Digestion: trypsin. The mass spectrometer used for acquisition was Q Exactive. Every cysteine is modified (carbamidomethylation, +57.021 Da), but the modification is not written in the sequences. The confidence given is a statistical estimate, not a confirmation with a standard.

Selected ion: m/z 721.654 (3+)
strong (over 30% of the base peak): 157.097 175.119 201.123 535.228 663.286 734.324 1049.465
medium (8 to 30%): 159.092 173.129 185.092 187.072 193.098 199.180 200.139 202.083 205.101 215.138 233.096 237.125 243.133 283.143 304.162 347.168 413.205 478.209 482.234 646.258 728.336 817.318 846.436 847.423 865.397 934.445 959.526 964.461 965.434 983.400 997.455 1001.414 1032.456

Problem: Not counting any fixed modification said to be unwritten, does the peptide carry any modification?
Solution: None to report.

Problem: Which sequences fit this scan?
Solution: IEEGEGSDPSIDSLAQGMGDR (very strong)

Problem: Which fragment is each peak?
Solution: internal-PS-CO at 157.097; internal-SI-CO at 173.129; y1 at 175.119; internal-PS at 185.092; internal-EG at 187.072; internal-SI at 201.123; a2 at 215.138; b2 at 243.133; y3 at 347.168; internal-DPSI at 413.205; y4 at 478.209; y5 at 535.228; y6-NH3 at 646.258; y6 at 663.286; y7 at 734.324; b8 at 817.318; y9 at 934.445; b10-H2O at 983.400; b10 at 1001.414; y10 at 1049.465

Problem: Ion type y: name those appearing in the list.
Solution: y1, y3, y4, y5, y6, y7, y9 and y10.

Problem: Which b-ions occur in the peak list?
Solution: b2, b8 and b10.

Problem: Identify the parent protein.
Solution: Pyruvate kinase (DPMN_181123, A0A9D4I507), residues 606 to 626.

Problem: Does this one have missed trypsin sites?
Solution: Zero missed sites.